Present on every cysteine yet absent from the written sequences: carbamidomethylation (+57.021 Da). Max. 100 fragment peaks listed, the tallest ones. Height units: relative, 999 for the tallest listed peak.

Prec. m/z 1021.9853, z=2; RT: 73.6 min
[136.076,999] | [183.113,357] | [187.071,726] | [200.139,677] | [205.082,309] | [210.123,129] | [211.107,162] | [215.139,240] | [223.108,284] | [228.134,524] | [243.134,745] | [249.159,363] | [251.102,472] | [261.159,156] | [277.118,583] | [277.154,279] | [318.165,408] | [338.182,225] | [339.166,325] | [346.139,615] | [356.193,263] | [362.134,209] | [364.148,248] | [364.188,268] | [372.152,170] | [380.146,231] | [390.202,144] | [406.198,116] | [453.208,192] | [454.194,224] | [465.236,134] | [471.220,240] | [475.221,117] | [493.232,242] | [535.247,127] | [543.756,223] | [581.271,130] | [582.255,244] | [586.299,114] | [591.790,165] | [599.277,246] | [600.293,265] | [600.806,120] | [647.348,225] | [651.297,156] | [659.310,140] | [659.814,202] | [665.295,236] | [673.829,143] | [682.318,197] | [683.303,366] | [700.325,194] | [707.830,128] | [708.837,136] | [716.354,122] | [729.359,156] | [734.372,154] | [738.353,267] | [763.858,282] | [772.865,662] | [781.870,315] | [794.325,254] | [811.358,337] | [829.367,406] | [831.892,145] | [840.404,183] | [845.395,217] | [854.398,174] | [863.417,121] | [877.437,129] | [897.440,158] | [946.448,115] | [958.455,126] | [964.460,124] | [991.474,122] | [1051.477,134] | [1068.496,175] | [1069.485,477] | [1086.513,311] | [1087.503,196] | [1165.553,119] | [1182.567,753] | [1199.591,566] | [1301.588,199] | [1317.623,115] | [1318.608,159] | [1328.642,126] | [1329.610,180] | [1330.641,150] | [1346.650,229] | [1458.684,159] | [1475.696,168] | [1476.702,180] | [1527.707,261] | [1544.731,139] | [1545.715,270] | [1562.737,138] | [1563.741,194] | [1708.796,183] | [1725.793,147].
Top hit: QVQDQTEKELFESYIEG [98%]
Chemical formula: C89H135N21O34; Monoisotopic mass: 2041.9480 Da; Taxon: Bos taurus; Precursor neutral mass: 2041.956 Da; Specificity: one end was not made by the enzyme; Order not fixed by the main ion series: Q1-V2, K8-E9, E16-G17
Peak labels: 136.076: Imm-Y; 1182.567: b10-NH3; 243.134: int. EL; 187.071: y2-H2O; 200.139: a2; 772.865: b13-H2O(2+); 346.139: int. FES-H2O; 277.118: int. FE; 1199.591: b10; 228.134: b2; 1069.485: b9-NH3; 251.102: int. SY; 318.165: y3; 829.367: b7; 683.303: b6-NH3; 249.159: int. YI-CO; 811.358: b7-H2O; 339.166: b3-NH3; 781.870: b13(2+); 1086.513: b9; 205.082: y2; 223.108: int. SY-CO; 277.154: int. YI; 1545.715: b13-NH3; 364.188: int. SYI; 738.353: b12(2+); 600.293: b10(2+); 356.193: b3; 364.148: int. FES; 599.277: b5; 582.255: b5-NH3; 493.232: int. ESYI; 215.139: int. EL-CO; 471.220: b4; 380.146: int. ESY; 1346.650: b11; 338.182: b3-H2O; 454.194: b4-NH3; 543.756: b9(2+); 362.134: int. ESY-H2O; 682.318: b6-H2O; 1563.741: b13 isotope; 700.325: b6; 453.208: b4-H2O; 1476.702: b12 isotope; 1068.496: b9-H2O; 854.398: b14-H2O(2+); 372.152: int. QDQ; 1475.696: b12; 591.790: b10-NH3(2+); 211.107: b2-NH3; 1458.684: b12-NH3; 261.159: int. LF; 1725.793: b14; 390.202: int. ELF; 673.829: b11(2+); 1544.731: b13-H2O; 1562.737: b13; 581.271: b5-H2O; 210.123: b2-H2O; 535.247: b9-NH3(2+); 1328.642: b11-H2O; 406.198: int. YIE

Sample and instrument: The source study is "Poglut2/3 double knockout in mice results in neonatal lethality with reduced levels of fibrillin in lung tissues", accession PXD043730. Taxonomy: Mus musculus. Protease: trypsin. Measured on Q Exactive (HCD).